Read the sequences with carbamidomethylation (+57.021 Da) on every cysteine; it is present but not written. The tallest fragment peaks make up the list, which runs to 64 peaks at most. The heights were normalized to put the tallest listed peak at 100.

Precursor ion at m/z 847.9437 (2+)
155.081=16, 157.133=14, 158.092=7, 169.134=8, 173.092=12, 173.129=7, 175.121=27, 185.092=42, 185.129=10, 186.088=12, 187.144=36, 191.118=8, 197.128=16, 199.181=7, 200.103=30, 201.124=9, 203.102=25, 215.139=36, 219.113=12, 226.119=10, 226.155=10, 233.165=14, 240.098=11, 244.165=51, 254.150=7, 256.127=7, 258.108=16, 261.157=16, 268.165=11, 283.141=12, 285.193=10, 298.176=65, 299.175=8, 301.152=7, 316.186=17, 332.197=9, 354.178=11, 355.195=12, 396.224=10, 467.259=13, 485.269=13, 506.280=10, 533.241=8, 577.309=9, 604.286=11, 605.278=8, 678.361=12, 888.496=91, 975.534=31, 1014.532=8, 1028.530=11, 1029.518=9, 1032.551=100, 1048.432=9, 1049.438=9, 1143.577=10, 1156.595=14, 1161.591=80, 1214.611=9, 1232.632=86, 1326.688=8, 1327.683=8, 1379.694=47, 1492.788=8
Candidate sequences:
  TTLFAEGSPLTASMLR, probability 0.99
Formula: C74H123N19O24S
Calculated monoisotopic mass: 1693.8709 Da
Bonds covered: 11 of 15
Protein: 2-dehydropantoate 2-reductase (panE, Q1LB47)
Identified fragments: internal TA-H2O 155.081, y1-NH3 158.092, internal TA 173.092, y1 175.121, b2-H2O 185.092, internal TL-CO 187.144, internal FA-CO 191.118, internal TL-H2O 197.128, b2 203.102, internal TL 215.139, internal FA 219.113, internal AEG-H2O 240.098, internal AEG 258.108, b3-H2O 298.176, b3 316.186, internal LFA 332.197, internal GSPL 355.195, y4 506.280, y5 577.309, y6 678.361, y8 888.496, y9 975.534, y10-H2O 1014.532, y10 1032.551, y11-H2O 1143.577, y11 1161.591, y12-H2O 1214.611, y12 1232.632, y13 1379.694, y14 1492.788

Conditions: The sample was obtained from Cupriavidus metallidurans CH34. The sample: medium: Tris-buffered mineral salt medium with sodium gluconate. Digestion of the proteins employed trypsin. Precursors were fragmented using HCD; instrument: Orbitrap Exploris 480.